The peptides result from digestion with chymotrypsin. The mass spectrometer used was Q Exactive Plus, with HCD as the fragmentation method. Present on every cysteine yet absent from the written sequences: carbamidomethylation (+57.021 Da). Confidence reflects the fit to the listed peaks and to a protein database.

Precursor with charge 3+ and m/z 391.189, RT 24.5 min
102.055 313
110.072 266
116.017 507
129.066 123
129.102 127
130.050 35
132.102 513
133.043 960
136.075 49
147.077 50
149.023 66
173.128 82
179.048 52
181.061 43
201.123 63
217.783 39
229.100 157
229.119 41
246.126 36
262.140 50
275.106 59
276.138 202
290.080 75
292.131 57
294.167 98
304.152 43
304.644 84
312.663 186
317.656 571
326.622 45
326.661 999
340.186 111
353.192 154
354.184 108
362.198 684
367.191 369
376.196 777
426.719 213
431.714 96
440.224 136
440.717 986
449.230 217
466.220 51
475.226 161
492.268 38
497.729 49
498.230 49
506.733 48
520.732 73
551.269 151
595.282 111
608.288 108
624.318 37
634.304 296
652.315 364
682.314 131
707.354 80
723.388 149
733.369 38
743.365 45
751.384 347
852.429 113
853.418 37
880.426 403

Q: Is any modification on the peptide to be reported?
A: No, there is none to report.

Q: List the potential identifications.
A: HRQETVECL
ID confidence: very strong, 99%

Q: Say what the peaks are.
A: b5^2 = 326.661, b7^2 = 440.717, imm C(cam) = 133.043, b6^2 = 376.196, b5-18^2 = 317.656, y1 = 132.102, b7 = 880.426, b6-18^2 = 367.191, b5 = 652.315, b6 = 751.384, imm E = 102.055, b5-18 = 634.304, imm H = 110.072, b4^2 = 276.138, b4 = 551.269, a6 = 723.388, a7 = 852.429, b2 = 294.167, b7-18^2 = 431.714, int TV-28 = 173.128, int EC = 290.080, b8^2 = 520.732, int TV = 201.123, y2 = 292.131, int VE = 229.119, b6-18 = 733.369, a5 = 624.318

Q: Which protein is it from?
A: Calcium/calmodulin-dependent protein kinase type II subunit beta (CAMK2B, Q13554), residues 283 to 291 (other genes whose proteins hold it: 1).

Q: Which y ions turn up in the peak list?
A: y1 and y2.